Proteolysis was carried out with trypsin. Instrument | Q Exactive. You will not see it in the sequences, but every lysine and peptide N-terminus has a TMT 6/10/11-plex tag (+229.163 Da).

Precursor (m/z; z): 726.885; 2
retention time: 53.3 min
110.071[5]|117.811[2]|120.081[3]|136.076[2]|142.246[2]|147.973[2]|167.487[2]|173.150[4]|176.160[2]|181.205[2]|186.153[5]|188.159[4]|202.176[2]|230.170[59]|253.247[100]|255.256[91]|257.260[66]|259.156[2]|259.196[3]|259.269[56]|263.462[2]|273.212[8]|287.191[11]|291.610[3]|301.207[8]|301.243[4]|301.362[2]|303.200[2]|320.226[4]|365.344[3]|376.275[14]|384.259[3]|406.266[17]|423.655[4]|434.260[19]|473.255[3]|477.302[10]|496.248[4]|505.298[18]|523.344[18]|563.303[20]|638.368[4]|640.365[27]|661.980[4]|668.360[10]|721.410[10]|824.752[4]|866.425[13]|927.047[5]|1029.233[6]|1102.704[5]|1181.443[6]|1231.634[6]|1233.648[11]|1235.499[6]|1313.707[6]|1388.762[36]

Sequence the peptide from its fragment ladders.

In neutral form, the 2+ precursor at m/z 726.885 has a mass of 1451.755 Da.

y series, reading in from the C-terminus, initial value water plus a proton (19.018):
y1 376.275: +357.257 = K(+229.16)
y2 523.344: +147.069 = F
y3 638.368: +115.024 = D
Last y -> MH+ (whole peptide): 814.39 = an unassigned stretch

The b series goes from the N-terminus, and its starting value is a proton (1.007):
b1 287.191: +286.184 = G with the terminal +229.16
b2 434.260: +147.069 = F
b3 505.298: +71.038 = A
b4 668.360: +163.062 = Y

Between the cleavages of b 668.360 and y 638.368, by the precursor mass: 147.04 = M(+15.99)

The peptide in the match is GFAYM(ox)DFK, at 1451.752 Da by calculation.

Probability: 99%
Peak annotations:
  120.081 imm(F)
  136.076 imm(Y)
  230.170 cleaved tag
  259.196 a1
  287.191 b1
  376.275 y1
  406.266 a2
  434.260 b2
  477.302 a3
  505.298 b3
  523.344 y2
  638.368 y3
  640.365 a4
  668.360 b4
  721.410 y4-CH4SO
  866.425 b6-CH4SO